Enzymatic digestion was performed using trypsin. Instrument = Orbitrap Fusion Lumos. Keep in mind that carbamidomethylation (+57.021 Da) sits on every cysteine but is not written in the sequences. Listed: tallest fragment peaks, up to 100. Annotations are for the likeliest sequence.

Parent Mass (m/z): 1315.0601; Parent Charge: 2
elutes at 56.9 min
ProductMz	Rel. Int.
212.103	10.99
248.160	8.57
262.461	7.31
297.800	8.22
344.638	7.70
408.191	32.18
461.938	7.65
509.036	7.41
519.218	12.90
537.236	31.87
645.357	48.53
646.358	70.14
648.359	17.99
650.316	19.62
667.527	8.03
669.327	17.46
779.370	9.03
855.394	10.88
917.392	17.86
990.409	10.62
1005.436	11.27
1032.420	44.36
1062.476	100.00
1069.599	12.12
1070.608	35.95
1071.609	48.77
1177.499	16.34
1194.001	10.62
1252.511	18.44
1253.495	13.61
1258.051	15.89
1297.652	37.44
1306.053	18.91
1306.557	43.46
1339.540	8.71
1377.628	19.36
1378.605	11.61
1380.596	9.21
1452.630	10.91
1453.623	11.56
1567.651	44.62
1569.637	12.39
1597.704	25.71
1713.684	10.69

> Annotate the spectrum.
m/z 248.160: y2
m/z 408.191: y3
m/z 519.218: y4-H2O
m/z 537.236: y4
m/z 650.316: y5
m/z 779.370: y6
m/z 917.392: b8
m/z 990.409: b18²⁺
m/z 1032.420: b9
m/z 1062.476: y9
m/z 1177.499: y10
m/z 1252.511: b11
m/z 1306.053: precursor-H2O²⁺
m/z 1306.557: precursor-NH3²⁺
m/z 1339.540: b12
m/z 1377.628: y12
m/z 1452.630: b13
m/z 1453.623: b13 iso1
m/z 1567.651: b14
m/z 1597.704: y14

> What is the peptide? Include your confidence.
DKATFGCHDGYSLDGPEEIECTK - 99%

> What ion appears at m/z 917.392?
The ion b8 gives the peak at m/z 917.392; it corresponds to the first 8 residues (DKATFGCH), charge 1+.

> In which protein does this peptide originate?
Beta-2-glycoprotein 1 (APOH, P02749), residues 228 to 250.

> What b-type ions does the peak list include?
b8, b9, b11, b12, b13, b14 and b18.

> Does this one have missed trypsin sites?
n = 1; after K2.